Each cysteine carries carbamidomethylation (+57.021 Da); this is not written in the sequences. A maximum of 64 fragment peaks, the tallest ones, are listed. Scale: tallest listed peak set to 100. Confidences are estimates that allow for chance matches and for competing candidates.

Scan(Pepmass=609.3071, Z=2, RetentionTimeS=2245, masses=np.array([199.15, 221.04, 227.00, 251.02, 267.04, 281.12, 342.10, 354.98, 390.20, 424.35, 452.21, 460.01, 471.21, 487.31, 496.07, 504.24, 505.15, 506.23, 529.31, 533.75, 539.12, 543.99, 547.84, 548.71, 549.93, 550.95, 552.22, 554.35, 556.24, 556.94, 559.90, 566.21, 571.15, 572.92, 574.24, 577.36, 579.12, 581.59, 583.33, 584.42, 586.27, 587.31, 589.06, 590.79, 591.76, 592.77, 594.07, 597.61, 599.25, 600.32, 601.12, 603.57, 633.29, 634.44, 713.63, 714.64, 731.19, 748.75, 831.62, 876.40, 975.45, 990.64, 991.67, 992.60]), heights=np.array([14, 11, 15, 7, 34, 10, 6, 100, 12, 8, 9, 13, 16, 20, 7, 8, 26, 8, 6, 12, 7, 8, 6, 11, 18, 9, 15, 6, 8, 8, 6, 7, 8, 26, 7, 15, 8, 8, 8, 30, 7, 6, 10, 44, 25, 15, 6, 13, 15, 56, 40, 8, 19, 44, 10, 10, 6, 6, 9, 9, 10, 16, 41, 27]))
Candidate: LIDELEN(deam)SQR
Assignment confidence: strong
Close rivals: LIDELENSQ(deam)R, very weak
Calculated mass: 1216.5935 Da
Precursor error: +5.0 ppm
Cleavages seen: 6 of 9
Source protein: Kinesin-like protein KIF21B (Kif21b, Q9QXL1)
Residues: 650-659
Protein's organism: Mus musculus
Residues whose order the peaks leave open: S8-R10
Peaks accounted for for the first candidate: 199.15 (a2); 227.00 (b2); 342.10 (b3); 390.20 (y3); 471.21 (b4); 487.31 (y4-H2O or y8-H2O 2+); 505.15 (y4); 506.23 (y4 iso1); 566.21 (b5-H2O); 584.42 (b5); 600.32 (prec-H2O 2+); 634.44 (y5); 876.40 (y7); 991.67 (y8); 992.60 (y8 iso1)

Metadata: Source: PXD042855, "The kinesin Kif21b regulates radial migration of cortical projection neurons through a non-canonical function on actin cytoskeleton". Sample origin: Mus musculus. Recorded for this sample: material: brain cortex; time: embryonic day 18. Protease for the digest: trypsin. Fragment spectra were generated by CID and measured on Orbitrap Exploris 480. Fragments were measured at unit resolution, so match them within 0.5 m/z.